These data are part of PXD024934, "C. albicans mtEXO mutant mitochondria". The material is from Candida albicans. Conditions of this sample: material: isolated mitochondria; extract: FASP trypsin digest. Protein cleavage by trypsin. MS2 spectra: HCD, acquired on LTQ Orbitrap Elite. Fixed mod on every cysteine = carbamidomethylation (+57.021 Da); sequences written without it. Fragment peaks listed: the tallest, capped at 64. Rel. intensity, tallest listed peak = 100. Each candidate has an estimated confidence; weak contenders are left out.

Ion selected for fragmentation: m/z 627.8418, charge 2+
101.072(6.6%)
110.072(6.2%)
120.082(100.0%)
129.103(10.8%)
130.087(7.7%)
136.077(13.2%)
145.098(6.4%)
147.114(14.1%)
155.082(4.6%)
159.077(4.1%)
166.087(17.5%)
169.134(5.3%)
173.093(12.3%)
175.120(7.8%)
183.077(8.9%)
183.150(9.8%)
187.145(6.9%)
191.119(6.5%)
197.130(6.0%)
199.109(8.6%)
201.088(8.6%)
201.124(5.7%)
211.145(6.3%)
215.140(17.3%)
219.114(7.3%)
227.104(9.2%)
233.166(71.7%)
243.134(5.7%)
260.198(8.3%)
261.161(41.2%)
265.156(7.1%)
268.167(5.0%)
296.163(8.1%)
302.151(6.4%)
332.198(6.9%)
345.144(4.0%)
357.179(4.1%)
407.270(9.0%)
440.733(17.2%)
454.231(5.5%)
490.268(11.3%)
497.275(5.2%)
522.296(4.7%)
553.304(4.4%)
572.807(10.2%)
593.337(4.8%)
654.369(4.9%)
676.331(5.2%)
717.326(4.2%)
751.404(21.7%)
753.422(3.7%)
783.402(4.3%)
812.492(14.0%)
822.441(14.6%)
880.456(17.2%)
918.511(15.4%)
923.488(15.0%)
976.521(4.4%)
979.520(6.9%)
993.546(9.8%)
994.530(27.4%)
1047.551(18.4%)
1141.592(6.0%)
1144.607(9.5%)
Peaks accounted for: 147.11 (y1), 260.20 (y2), 407.27 (y3), 522.30 (y4), 593.34 (y5), 751.40 (y7), 822.44 (y8), 923.49 (y9), 994.53 (y10), 1141.59 (y11), 261.16 (b2), 332.20 (b3), 129.10 (y1-H2O), 130.09 (y1-NH3), 976.52 (y10-H2O), 233.17 (a2), 145.10 (internal-AT-CO), 155.08 (internal-AT-H2O), 159.08 (internal-GT), 173.09 (internal-AT), 191.12 (internal-FA-CO), 219.11 (internal-FA), 345.14 (internal-GTAD), 120.08 (F immonium)
Interpretation: IFATAGTADFIK
Estimated confidence: 0.99
Theoretical neutral mass: 1253.6656 Da
Precursor mass error: +2.8 ppm
Matched intensity: 54%
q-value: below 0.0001
Organism: Candida albicans
Measured neutral mass: 1253.669 Da
Residues the ladder does not order: G6-T7